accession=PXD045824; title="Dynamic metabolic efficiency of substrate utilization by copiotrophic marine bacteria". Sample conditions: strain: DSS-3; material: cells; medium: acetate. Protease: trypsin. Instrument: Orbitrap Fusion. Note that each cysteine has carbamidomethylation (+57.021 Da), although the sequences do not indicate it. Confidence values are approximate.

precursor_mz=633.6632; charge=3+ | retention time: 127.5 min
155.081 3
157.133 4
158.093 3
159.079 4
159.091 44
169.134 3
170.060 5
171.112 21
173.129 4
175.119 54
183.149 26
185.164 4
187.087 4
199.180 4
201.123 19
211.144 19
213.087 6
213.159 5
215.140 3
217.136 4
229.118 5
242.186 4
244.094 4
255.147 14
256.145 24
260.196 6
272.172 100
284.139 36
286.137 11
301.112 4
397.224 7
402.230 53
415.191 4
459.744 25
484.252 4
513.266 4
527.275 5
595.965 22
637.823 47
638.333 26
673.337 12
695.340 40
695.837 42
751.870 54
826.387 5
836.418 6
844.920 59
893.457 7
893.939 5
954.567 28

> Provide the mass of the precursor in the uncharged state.
1897.968 Da; that is (m/z − 1.00728) times 3.

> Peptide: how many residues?
Residue count: 15.

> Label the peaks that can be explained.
[(175.119, "y1 +R"), (402.230, "y6²⁺"), (459.744, "y7²⁺ +D"), (637.823, "y10²⁺ +LQD"), (695.340, "y11²⁺ +D"), (844.920, "y13²⁺ +WL"), (893.457, "y14²⁺ +P"), (595.965, "y14³⁺"), (211.144, "b2 +LP"), (397.224, "b3 +W"), (158.093, "y1-NH3"), (673.337, "y5-NH3"), (836.418, "y13-NH3²⁺"), (183.149, "a2"), (201.123, "internal LD-CO"), (229.118, "internal LD"), (244.094, "internal QD"), (256.145, "internal PW-CO"), (284.139, "internal PW"), (159.091, "immonium W"), (695.837, "y11²⁺+i")]

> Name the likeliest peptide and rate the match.
* LPWLDLQDDLPRFDR | 99%